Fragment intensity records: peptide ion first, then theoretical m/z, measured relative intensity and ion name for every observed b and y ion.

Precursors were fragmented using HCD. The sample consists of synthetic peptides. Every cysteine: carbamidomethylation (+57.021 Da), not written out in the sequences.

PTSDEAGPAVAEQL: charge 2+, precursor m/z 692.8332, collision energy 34
132.1019 Th, 19 (y_1)
199.1077 Th, 11 (b_2)
260.1605 Th, 50 (y_2)
286.1397 Th, 5 (b_3)
389.2031 Th, 5 (y_3)
401.1667 Th, 43 (b_4)
460.2402 Th, 5 (y_4)
530.2093 Th, 33 (b_5)
601.2464 Th, 36 (b_6)
658.2679 Th, 46 (b_7)
755.3206 Th, 6 (b_8)
784.4199 Th, 5 (y_8)
826.3577 Th, 100 (b_9)
925.4261 Th, 35 (b_10)
996.4633 Th, 17 (b_11)
1125.5059 Th, 6 (b_12)

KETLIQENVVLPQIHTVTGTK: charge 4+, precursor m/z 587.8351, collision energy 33
147.1128 Th, 7 (y_1)
248.1605 Th, 1 (y_2)
258.1448 Th, 7 (b_2)
305.1819 Th, 1 (y_3)
357.2133 Th, 1 (b_6^2)
359.1925 Th, 3 (b_3)
361.2049 Th, 1 (y_10^3)
372.2060 Th, 1 (y_7^2)
406.2296 Th, 5 (y_4)
421.7346 Th, 1 (b_7^2)
428.7480 Th, 1 (y_8^2)
472.2766 Th, 16 (b_4)
478.7560 Th, 1 (b_8^2)
492.7773 Th, 3 (y_9^2)
505.2980 Th, 3 (y_5)
528.2902 Th, 3 (b_9^2)
541.3036 Th, 100 (y_10^2)
585.3607 Th, 24 (b_5)
597.8457 Th, 27 (y_11^2)
606.3457 Th, 8 (y_6)
647.3799 Th, 9 (y_12^2)
696.9141 Th, 1 (y_13^2)
713.4192 Th, 9 (b_6)
743.4046 Th, 16 (y_7)
842.4618 Th, 6 (b_7)
856.4887 Th, 13 (y_8)
956.5048 Th, 10 (b_8)
984.5472 Th, 5 (y_9)
1055.5731 Th, 3 (b_9)
1081.6000 Th, 27 (y_10)
1194.6841 Th, 4 (y_11)

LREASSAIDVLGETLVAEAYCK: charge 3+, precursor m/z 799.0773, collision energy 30
147.1128 Th, 31 (y_1)
307.1435 Th, 47 (y_2)
414.7323 Th, 10 (b_8^2)
470.2068 Th, 30 (y_3)
472.2458 Th, 51 (b_9^2)
521.7800 Th, 38 (b_10^2)
541.2439 Th, 46 (y_4)
557.3042 Th, 8 (b_5)
606.8328 Th, 19 (b_12^2)
670.2865 Th, 39 (y_5)
715.3734 Th, 35 (b_7)
741.3236 Th, 83 (y_6)
828.4574 Th, 31 (b_8)
840.3920 Th, 80 (y_7)
943.4843 Th, 100 (b_9)
953.4761 Th, 43 (y_8)
1042.5527 Th, 74 (b_10)
1054.5238 Th, 29 (y_9)
1155.6368 Th, 38 (b_11)
1183.5664 Th, 18 (y_10)
1240.5878 Th, 57 (y_11)
1341.7009 Th, 13 (b_13)
1442.7485 Th, 10 (b_14)

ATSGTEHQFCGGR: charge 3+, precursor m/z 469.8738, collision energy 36
173.0921 Th, 29 (b_2)
175.1190 Th, 13 (y_1)
225.0999 Th, 2 (y_4^2)
232.1404 Th, 4 (y_2)
289.1619 Th, 30 (y_3)
298.6341 Th, 1 (y_5^2)
362.6634 Th, 1 (y_6^2)
431.1928 Th, 53 (y_7^2)
449.1925 Th, 45 (y_4)
495.7141 Th, 4 (y_8^2)
546.2380 Th, 6 (y_9^2)
574.7487 Th, 11 (y_10^2)
596.2609 Th, 99 (y_5)
618.2647 Th, 20 (y_11^2)
668.7886 Th, 2 (y_12^2)
724.3195 Th, 100 (y_6)
861.3784 Th, 51 (y_7)
990.4210 Th, 12 (y_8)
1091.4688 Th, 3 (y_9)

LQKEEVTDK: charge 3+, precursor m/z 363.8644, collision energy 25
147.1128 Th, 88 (y_1)
242.1499 Th, 86 (b_2)
262.1397 Th, 23 (y_2)
363.1874 Th, 97 (y_3)
424.7216 Th, 100 (y_7^2)
462.2558 Th, 35 (y_4)
488.7509 Th, 40 (y_8^2)
591.2985 Th, 43 (y_5)
720.3410 Th, 41 (y_6)

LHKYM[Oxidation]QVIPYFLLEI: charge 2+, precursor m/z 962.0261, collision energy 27
251.1503 Th, 4 (b_2)
374.2286 Th, 5 (y_3)
645.3392 Th, 14 (b_10^2)
718.8734 Th, 52 (b_11^2)
775.4154 Th, 100 (b_12^2)
831.9575 Th, 42 (b_13^2)
894.4971 Th, 28 (y_7)
896.4788 Th, 40 (b_14^2)
916.4709 Th, 14 (b_7)
1007.5812 Th, 5 (y_8)
1029.5551 Th, 82 (b_8)
1289.6711 Th, 6 (b_10)
1436.7395 Th, 8 (b_11)
1549.8236 Th, 5 (b_12)

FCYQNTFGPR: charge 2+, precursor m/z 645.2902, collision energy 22
175.1190 Th, 2 (y_1)
272.1717 Th, 10 (y_2)
308.1064 Th, 100 (b_2)
329.1932 Th, 30 (y_3)
410.2090 Th, 1 (y_7^2)
471.1697 Th, 13 (b_3)
476.2616 Th, 18 (y_4)
491.7407 Th, 8 (y_8^2)
571.7560 Th, 35 (y_9^2)
577.3093 Th, 14 (y_5)
599.2283 Th, 9 (b_4)
691.3522 Th, 30 (y_6)
713.2712 Th, 4 (b_5)
814.3188 Th, 3 (b_6)
819.4108 Th, 31 (y_7)
961.3873 Th, 3 (b_7)
982.4741 Th, 89 (y_8)
1018.4088 Th, 1 (b_8)
1115.4615 Th, 1 (b_9)
1142.5048 Th, 3 (y_9)

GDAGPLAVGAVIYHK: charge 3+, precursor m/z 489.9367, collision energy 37
147.1128 Th, 41 (y_1)
173.0557 Th, 66 (b_2)
244.0928 Th, 19 (b_3)
284.1717 Th, 96 (y_2)
447.2350 Th, 76 (y_3)
560.3191 Th, 49 (y_4)
659.3875 Th, 24 (y_5)
730.4246 Th, 13 (y_6)
787.4461 Th, 100 (y_7)
886.5145 Th, 42 (y_8)
957.5516 Th, 59 (y_9)
1070.6357 Th, 12 (y_10)

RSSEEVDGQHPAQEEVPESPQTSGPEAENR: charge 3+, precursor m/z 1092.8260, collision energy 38
175.1190 Th, 10 (y_1)
244.1404 Th, 3 (b_2)
289.1619 Th, 26 (y_2)
331.1725 Th, 2 (b_3)
358.1721 Th, 2 (y_6^2)
418.2045 Th, 6 (y_3)
430.1989 Th, 2 (y_8^2)
460.2150 Th, 12 (b_4)
489.2416 Th, 28 (y_4)
563.2496 Th, 47 (b_10^2)
589.2576 Th, 24 (b_5)
593.2784 Th, 5 (y_11^2)
611.7760 Th, 16 (b_11^2)
618.2842 Th, 2 (y_5)
647.2946 Th, 32 (b_12^2)
688.3260 Th, 17 (b_6)
711.3239 Th, 32 (b_13^2)
715.3369 Th, 15 (y_6)
749.8420 Th, 2 (y_14^2)
772.3584 Th, 23 (y_7)
775.8452 Th, 39 (b_14^2)
799.3763 Th, 1 (y_15^2)
803.3530 Th, 96 (b_7)
840.3665 Th, 52 (b_15^2)
859.3904 Th, 26 (y_8)
860.3745 Th, 24 (b_8)
889.9006 Th, 12 (b_16^2)
960.4381 Th, 56 (y_9)
988.4330 Th, 79 (b_9)
1088.4967 Th, 6 (y_10)
1125.4919 Th, 77 (b_10)
1185.5494 Th, 44 (y_11)
1272.5815 Th, 25 (y_12)
1293.5818 Th, 3 (b_12)
1401.6240 Th, 6 (y_13)
1421.6404 Th, 2 (b_13)
1498.6769 Th, 100 (y_14)
1597.7452 Th, 9 (y_15)
1679.7256 Th, 5 (b_15)
1726.7878 Th, 3 (y_16)
1778.7939 Th, 2 (b_16)
1855.8304 Th, 3 (y_17)

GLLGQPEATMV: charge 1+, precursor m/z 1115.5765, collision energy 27
284.1969 Th, 10 (b_3)
469.2769 Th, 10 (b_5)
647.3069 Th, 100 (y_6)
766.4094 Th, 22 (b_8)
867.4570 Th, 13 (b_9)
998.4976 Th, 12 (b_10)